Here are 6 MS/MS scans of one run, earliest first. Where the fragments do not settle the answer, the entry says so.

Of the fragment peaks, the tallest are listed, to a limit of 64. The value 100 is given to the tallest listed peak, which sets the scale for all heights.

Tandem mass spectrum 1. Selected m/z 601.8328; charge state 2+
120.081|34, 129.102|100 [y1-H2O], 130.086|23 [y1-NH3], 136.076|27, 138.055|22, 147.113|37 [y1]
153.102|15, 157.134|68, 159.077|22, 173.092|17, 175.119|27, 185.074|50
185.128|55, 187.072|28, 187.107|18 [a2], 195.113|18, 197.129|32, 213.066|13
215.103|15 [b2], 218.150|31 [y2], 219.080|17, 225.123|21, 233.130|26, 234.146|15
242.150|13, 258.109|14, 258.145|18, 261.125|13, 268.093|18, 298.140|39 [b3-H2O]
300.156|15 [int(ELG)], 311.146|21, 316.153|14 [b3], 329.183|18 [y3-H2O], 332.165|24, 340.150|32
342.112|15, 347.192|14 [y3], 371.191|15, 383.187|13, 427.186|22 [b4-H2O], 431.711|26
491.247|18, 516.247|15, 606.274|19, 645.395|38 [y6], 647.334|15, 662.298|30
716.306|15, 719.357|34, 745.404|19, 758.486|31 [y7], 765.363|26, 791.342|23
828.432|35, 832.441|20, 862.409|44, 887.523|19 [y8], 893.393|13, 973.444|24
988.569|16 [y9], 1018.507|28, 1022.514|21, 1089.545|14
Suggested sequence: [+27.9949]-SVTELGLKEAK
Confidence in the match: favoured
Competing matches: S[+27.9949]VTELGLKEAK (outside chance)
The peaks do not settle the modification site.

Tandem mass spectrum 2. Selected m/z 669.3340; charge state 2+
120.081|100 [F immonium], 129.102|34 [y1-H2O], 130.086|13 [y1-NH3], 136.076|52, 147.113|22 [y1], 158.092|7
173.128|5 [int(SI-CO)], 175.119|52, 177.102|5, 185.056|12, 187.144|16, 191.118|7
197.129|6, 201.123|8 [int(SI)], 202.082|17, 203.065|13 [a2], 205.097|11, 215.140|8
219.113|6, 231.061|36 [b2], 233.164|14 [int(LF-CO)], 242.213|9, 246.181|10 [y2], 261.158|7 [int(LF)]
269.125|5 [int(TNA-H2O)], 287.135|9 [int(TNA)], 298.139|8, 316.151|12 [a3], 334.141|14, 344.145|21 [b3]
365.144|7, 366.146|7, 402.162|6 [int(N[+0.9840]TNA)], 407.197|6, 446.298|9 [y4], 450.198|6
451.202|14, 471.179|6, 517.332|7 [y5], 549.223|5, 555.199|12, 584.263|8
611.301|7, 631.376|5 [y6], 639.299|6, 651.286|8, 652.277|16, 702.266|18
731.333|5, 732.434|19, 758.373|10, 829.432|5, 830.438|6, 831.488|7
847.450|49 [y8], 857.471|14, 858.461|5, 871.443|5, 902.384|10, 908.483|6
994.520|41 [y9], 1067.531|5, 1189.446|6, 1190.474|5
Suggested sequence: DDLFN[+0.9840]TNASIVK
Confidence in the match: secure
Competing matches: none in contention
Modified residues: deamidation on N5; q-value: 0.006; From protein: Malate dehydrogenase (malate dehydrogenase, A0A097IUL2); Protein positions: 124-135

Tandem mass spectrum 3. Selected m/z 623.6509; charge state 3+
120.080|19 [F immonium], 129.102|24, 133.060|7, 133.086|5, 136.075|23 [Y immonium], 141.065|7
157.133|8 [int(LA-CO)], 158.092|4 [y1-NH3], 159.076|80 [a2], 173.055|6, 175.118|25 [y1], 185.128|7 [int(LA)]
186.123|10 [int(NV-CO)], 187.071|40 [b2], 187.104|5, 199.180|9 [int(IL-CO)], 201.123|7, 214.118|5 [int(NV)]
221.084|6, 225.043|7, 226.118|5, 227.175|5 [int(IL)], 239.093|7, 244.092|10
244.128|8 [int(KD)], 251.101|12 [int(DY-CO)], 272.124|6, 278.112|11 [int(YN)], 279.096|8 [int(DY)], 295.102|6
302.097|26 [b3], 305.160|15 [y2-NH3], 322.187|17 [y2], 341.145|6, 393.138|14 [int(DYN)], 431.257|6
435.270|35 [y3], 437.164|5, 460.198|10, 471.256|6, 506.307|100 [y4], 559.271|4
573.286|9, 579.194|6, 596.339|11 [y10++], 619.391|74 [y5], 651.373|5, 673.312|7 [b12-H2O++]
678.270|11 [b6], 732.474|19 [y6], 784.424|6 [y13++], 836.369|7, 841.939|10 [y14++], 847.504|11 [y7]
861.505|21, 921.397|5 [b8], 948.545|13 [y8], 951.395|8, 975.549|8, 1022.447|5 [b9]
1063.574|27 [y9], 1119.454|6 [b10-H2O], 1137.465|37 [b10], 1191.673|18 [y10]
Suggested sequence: DADYNVKDTDILALFR
Confidence in the match: secure
Competing matches: none in contention
Modified residues: none; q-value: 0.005; Termini: one end was not made by the enzyme

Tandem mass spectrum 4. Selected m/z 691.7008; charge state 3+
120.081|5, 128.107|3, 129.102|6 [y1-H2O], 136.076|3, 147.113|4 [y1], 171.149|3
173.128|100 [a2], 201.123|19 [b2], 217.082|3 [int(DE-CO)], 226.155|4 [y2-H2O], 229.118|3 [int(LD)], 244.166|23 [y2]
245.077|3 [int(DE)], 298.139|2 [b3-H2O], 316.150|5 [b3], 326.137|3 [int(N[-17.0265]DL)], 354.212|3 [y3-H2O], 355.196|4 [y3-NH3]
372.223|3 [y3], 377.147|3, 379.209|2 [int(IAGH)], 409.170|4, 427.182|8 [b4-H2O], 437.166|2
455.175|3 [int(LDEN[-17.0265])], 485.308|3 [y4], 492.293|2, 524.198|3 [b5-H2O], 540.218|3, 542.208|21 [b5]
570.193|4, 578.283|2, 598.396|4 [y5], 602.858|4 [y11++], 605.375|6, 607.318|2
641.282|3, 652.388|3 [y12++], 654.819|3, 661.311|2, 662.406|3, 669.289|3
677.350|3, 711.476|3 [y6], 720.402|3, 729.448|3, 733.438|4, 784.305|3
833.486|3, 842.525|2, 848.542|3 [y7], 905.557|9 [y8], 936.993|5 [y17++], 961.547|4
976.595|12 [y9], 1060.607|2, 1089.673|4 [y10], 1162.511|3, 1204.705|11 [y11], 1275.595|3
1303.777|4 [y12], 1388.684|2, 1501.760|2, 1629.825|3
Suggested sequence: SLDEN[-17.0265]DLVDIAGHILLQPK
Confidence in the match: favoured
Competing matches: none in contention

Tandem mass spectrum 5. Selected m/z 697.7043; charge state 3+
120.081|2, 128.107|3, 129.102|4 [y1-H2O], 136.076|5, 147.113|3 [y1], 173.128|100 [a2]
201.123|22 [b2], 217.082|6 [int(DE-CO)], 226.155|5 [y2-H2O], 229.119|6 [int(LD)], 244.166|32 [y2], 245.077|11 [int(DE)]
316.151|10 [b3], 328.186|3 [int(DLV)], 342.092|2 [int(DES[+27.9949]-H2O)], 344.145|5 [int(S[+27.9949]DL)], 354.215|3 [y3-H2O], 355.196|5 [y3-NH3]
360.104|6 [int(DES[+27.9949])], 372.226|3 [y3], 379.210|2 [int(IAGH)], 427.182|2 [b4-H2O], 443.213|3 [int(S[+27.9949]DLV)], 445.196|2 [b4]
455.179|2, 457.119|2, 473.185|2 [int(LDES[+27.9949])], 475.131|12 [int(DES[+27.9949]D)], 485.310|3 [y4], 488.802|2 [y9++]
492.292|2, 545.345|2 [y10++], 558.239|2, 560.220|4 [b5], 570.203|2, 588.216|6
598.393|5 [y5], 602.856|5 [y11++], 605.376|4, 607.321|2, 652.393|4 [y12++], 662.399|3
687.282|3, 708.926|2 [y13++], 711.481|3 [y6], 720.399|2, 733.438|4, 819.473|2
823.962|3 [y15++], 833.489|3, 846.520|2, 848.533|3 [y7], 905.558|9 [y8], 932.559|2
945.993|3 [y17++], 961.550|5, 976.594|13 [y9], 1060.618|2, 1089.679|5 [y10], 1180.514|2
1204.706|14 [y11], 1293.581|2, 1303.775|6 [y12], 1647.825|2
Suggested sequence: SLDES[+27.9949]DLVDIAGHILLQPK
Confidence in the match: probable
Competing matches: none in contention
Modified residues: formylation on S5; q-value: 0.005; From protein: Photosystem II cytochrome c550 (psbV, A0A6B7IKI5); Protein positions: 128-146

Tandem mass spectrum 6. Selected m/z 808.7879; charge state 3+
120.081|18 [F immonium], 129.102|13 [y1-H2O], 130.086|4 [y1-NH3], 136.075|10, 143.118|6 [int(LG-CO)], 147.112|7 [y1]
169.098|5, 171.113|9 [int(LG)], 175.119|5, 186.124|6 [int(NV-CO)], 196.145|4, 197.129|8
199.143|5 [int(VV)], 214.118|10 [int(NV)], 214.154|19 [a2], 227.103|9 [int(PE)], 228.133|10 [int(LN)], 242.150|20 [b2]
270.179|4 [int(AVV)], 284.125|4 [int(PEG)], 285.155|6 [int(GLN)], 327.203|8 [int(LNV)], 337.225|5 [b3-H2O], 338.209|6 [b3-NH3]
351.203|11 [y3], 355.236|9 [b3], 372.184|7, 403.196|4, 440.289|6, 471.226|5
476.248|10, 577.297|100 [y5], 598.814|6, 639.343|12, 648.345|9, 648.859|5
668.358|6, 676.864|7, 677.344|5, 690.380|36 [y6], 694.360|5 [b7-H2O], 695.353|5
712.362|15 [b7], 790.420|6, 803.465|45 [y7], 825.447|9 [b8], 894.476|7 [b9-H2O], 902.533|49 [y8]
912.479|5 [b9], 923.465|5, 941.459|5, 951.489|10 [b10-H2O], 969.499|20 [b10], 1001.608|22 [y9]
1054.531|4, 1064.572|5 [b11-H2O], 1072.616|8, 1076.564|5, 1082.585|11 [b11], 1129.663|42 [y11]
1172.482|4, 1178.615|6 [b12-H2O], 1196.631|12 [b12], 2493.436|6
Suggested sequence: QILGN[+0.9840]GQLSGLNVGAVVILPEGFK
Confidence in the match: favoured
Competing matches: QILGNGQ[+0.9840]LSGLNVGAVVILPEGFK (outside chance)
The peaks do not settle the modification site.

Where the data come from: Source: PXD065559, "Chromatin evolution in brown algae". The study surveys histone post-translational modifications across brown algae and an outgroup to trace chromatin evolution. Histones from fertile gametophytes of several species were profiled by mass spectrometry to identify modifications, alongside ChIP-seq and RNA-seq. Sample details: organism: Undaria pinnatifida; medium: Provasoli enriched seawater; extract: acid-extracted histones, in-gel trypsin digest; method: Orbitrap Astral, data-dependent acquisition. Digested with trypsin. The peptide ions were fragmented by HCD.